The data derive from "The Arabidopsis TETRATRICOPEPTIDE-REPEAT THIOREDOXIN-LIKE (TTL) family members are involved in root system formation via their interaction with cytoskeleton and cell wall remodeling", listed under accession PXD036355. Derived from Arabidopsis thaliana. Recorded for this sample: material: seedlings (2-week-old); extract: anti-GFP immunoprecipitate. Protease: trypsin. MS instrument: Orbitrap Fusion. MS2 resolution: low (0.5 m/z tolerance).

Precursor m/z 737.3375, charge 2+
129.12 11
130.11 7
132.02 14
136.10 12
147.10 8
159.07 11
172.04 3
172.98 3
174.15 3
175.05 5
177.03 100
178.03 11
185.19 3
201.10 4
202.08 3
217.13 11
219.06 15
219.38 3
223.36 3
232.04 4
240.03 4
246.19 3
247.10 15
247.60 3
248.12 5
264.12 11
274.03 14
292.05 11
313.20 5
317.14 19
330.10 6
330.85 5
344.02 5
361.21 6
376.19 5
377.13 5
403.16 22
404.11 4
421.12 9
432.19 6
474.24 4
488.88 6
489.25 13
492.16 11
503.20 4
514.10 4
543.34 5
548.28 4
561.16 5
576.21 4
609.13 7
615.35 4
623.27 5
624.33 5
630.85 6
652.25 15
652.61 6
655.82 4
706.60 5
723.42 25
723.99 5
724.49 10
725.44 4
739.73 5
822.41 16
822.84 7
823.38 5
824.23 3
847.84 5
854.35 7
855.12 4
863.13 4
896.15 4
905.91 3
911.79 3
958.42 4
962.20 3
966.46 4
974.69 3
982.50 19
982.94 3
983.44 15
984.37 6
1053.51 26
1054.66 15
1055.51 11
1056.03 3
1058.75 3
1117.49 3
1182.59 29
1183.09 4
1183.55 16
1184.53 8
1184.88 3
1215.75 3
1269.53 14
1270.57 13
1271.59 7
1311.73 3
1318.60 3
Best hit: [Carbamidomethyl]-FSEAC[Carbamidomethyl]VAYGDGLK
Probability: 0.80
Close rivals: none found
Neutral mass: 1472.660 Da
Interpreted peaks:
y1-H2O: 129.12
imm(Y): 136.10
y1: 147.10
a1: 177.03
a2: 264.12
b2-H2O: 274.03
b2: 292.05
y3: 317.14
b3-H2O: 403.16
b3-H2O iso1: 404.11
b3: 421.12
y4: 432.19
b4-H2O: 474.24
y5: 489.25
b4: 492.16
a5: 624.33
b5 or y6: 652.25
y7: 723.42
y8 or b7: 822.41
y9: 982.50
y10: 1053.51
y10 iso1: 1054.66
y11: 1182.59
y12: 1269.53
y12 iso1: 1270.57